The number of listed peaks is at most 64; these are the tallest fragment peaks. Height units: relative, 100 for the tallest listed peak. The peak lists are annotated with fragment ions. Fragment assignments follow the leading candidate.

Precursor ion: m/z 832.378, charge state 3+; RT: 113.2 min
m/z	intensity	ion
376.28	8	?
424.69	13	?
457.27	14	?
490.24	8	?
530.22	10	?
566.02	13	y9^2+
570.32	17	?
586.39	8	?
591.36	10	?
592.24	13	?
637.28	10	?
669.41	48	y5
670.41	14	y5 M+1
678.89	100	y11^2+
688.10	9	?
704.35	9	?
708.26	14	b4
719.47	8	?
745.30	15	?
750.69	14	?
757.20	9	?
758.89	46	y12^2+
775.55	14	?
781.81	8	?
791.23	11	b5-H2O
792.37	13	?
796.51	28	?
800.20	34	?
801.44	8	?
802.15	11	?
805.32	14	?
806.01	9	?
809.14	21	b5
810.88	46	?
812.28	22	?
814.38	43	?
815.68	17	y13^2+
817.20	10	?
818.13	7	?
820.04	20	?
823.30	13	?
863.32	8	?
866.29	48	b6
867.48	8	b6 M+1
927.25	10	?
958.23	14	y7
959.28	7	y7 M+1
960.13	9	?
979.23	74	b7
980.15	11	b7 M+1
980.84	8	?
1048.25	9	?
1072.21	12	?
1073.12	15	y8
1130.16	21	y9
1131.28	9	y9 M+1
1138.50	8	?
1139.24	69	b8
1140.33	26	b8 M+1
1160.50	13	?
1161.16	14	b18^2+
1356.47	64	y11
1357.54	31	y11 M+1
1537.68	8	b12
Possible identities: {"[TMT6plex]-YDEATGLC[Carbamidomethyl]PEGDEC[Carbamidomethyl]PFLHR": "high"}
Formula: C104[13C]4H160N27[15N]O36S2; Calculated monoisotopic mass: 2494.1096 Da; Share of listed intensity explained: 56%; Bonds covered: 10 of 18; Order not shown by the fragments: Y1-A4, P9-E10, E13-C14, P15-H18

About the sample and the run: The sample material stems from Homo sapiens. Sample details: run type: fraction series; material: hiPSC-derived pancreatic endocrine cells and adult pancreatic islets (mixed in TMT pool); extract: basic pH reversed-phase peptide fraction. Digested with trypsin. Precursors were fragmented using CID; instrument: Orbitrap Fusion. Low-resolution MS/MS; allow 0.5 m/z on fragment masses.